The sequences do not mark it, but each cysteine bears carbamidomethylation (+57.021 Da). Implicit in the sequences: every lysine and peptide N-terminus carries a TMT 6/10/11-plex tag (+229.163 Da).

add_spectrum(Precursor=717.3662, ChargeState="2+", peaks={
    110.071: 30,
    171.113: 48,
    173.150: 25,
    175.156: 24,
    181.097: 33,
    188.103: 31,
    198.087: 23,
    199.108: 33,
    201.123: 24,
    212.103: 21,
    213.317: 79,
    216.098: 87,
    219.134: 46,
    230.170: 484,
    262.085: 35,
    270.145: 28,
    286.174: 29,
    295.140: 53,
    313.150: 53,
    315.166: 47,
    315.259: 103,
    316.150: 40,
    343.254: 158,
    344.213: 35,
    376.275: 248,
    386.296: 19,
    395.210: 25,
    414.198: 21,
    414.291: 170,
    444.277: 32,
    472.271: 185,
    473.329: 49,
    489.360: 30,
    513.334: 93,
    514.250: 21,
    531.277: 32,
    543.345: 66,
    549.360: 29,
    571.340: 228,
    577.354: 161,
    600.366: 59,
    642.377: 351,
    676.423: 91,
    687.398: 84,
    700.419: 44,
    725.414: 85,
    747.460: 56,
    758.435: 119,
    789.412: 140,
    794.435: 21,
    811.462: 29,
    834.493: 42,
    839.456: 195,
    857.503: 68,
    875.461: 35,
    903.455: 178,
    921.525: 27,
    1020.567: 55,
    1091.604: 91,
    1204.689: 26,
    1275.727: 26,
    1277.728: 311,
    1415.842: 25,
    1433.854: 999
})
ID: NQVAM[Oxidation]NPTNTV (secure)
Elemental formula: C56[13C]4H101N16[15N]O21S
Error: -0.3 ppm
Matched intensity: 38%
Bonds covered: 7 of 10
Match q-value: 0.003
Protein: Heat shock cognate 71 kDa protein (HSPA8, P11142)
Position in protein: 57-67
Peaks accounted for:
201.123: y2-H2O
219.134: y2
230.170: whole tag
295.140: internal NPT-H2O
313.150: internal NPT
315.166: y3-H2O
316.150: y3-NH3
344.213: b1
414.198: internal PTNT
444.277: a2
472.271: b2
514.250: y5-NH3
531.277: y5
543.345: a3
571.340: b3
642.377: b4
725.414: b5-CH4SO
789.412: b5
839.456: b6-CH4SO
875.461: a6
903.455: b6

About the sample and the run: This sample is of Homo sapiens origin. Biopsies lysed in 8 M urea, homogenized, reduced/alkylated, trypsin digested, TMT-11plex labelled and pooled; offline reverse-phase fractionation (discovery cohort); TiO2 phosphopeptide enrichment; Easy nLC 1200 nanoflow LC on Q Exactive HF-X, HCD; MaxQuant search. Experimental condition: material: esophageal biopsy; multiplexed: Barrett's esophagus, paired adjacent normal and non-Barrett's control biopsies. Digestion was done with trypsin. Instrument: Q Exactive HF-X. Fragments with a clear isotope pattern were recalculated as singly charged ions.